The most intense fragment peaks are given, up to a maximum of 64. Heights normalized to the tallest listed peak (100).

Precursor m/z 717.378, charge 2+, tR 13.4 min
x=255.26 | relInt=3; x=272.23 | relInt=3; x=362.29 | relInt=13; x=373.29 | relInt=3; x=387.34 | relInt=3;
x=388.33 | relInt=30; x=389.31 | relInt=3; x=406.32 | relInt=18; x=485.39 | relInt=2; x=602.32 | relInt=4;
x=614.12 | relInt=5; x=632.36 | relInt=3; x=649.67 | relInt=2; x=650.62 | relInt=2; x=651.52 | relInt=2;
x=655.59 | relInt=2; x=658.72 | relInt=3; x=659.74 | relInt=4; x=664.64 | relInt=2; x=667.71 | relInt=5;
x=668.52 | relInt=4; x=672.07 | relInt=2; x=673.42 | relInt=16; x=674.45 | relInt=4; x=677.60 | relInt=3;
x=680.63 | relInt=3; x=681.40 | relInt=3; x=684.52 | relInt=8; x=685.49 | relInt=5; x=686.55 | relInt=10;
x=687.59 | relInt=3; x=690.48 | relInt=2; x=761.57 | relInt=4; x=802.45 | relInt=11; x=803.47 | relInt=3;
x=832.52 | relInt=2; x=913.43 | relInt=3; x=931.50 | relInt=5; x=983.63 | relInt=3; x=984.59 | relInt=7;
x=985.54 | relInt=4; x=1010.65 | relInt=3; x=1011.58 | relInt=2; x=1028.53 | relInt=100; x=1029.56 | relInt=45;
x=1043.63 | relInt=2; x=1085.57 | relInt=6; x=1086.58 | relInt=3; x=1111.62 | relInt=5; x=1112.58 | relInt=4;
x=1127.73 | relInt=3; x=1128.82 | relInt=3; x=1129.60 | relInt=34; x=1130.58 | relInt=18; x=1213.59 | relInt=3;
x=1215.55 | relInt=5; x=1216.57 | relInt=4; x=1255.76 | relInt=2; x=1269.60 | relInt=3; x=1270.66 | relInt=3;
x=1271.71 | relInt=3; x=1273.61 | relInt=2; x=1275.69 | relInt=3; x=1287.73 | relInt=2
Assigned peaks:
272.23: y2
373.29: y3
602.32: y5
673.42: y6
802.45: y7
931.50: y8
1028.53: y9
406.32: b1
632.36: b3
761.57: b4
832.52: b5
255.26: y2-NH3
913.43: y8-H2O
485.39: b2-H2O
1043.63: b7-H2O
674.45: y6 M+1
803.47: y7 M+1
1029.56: y9 M+1
Proposed peptide: [iTRAQ8plex]-TPEEATQTPR
Confidence: 99%
Chemical formula: C53[13C]7H100N17[15N]O22 | Theoretical neutral mass: 1432.7465 Da | Explained intensity: 48% | Bonds covered: 7 of 9 | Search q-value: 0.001 | Precursor neutral mass: 1432.741 Da | Order not fixed by the main ion series: T6-Q7, P9-R10

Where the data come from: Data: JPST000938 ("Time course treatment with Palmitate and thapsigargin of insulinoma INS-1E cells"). The biological source of the sample is Rattus rattus. Conditions of this sample: material: INS-1E insulinoma cells; strain: INS-1E. Enzymatic digestion was performed using trypsin. These are CID spectra acquired on LTQ Orbitrap Velos. Fragment m/z values are accurate only to about 0.5.